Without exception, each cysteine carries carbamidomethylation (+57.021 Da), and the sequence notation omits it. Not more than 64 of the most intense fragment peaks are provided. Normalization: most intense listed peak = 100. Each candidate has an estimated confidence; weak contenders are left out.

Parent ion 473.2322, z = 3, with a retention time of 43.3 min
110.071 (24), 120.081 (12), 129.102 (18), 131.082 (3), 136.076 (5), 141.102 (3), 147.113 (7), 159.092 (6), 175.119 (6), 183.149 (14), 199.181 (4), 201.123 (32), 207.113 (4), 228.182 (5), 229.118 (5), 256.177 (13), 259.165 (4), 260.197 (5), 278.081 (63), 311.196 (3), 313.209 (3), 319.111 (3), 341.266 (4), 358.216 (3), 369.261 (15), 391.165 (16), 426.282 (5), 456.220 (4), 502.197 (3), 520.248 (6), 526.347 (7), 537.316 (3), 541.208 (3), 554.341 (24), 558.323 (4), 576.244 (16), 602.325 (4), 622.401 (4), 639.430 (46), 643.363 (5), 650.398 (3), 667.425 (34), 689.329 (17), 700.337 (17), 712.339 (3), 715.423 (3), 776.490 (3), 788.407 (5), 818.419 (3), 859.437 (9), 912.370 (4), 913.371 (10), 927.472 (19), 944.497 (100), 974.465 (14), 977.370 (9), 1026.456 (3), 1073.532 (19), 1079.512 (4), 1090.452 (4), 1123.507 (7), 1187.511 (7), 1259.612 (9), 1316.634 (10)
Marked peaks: 175.12: y1, 643.36: y6, 859.44: y8, 974.47: y9, 1073.53: y10, 1259.61: y11, 1316.63: y12, 131.08: a2, 159.09: Imm-W
Peptide candidates:
  TGWVDSETRPGGR [good]
Modifications: none
Elemental formula: C59H92N20O21
Theoretical neutral mass: 1416.6746 Da
Share of listed intensity explained: 11%
Cleavages seen: 7 of 12
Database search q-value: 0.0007
Precursor neutral mass: 1416.675 Da

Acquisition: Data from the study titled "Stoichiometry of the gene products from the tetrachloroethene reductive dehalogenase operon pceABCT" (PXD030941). Protease used: trypsin. Tandem mass spectra were obtained on Orbitrap Exploris 480.